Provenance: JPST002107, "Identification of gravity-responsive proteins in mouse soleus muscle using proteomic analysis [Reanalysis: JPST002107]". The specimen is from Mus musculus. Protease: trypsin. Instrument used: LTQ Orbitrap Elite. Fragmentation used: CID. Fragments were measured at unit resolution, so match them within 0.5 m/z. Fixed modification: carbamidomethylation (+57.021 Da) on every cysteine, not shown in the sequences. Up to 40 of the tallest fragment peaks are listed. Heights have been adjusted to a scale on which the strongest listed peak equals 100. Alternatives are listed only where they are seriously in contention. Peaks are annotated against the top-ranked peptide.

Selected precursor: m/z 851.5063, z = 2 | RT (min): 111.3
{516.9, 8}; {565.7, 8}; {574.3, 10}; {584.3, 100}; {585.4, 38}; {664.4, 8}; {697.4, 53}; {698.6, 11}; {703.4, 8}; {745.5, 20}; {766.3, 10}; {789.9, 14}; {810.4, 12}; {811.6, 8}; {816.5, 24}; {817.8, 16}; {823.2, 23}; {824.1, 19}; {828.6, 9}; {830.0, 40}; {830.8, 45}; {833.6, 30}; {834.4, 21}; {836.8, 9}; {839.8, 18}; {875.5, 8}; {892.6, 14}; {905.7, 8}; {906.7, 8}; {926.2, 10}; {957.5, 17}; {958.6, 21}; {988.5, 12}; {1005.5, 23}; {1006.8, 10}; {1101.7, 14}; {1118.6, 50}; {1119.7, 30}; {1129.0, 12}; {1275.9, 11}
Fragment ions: -
What it could be: unidentified